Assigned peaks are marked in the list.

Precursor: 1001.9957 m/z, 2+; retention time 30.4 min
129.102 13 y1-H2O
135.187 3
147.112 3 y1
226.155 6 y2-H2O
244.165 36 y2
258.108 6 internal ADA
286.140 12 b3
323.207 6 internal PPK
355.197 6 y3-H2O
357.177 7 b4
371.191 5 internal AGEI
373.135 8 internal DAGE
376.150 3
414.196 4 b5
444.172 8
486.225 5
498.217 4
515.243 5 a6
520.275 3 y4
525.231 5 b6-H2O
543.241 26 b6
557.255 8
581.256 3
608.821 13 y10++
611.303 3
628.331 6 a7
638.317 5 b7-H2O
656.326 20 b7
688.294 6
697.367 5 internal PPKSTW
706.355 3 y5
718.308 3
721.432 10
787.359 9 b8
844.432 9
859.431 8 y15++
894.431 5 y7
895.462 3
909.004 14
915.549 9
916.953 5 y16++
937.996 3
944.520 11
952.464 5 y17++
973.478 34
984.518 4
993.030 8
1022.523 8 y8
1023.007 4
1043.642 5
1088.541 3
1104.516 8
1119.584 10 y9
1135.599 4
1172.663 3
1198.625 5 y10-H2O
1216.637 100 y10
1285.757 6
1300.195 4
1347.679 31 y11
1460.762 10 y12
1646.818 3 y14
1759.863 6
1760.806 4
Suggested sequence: VADAGEIMPPKSTWFEPK
Reliability: 0.90
Modified residues: none
Elemental formula: C92H139N21O27S
Calculated mass: 2001.9870 Da
Precursor mass error: -5.1 ppm
Explained intensity: 67%
Source protein: DUF1015 domain-containing protein (Amuc_0704, B2UQ06)
Residues: 388-405
Precursor neutral mass: 2001.977 Da
Stretches of unproven order: S12-T13, F15-E16

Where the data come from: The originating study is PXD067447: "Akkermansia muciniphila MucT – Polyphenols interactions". Species of origin: Akkermansia muciniphila ATCC BAA-835. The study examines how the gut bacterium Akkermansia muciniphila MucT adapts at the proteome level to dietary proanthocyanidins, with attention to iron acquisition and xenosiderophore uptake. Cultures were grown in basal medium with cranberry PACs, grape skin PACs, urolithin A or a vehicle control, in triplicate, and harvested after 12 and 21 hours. Sample conditions: strain: MucT (ATCC BAA-835); material: cells; medium: basal medium; treatment: vehicle control; time: 12 h. The digest was prepared with trypsin. Measured on Orbitrap Exploris 480 (HCD).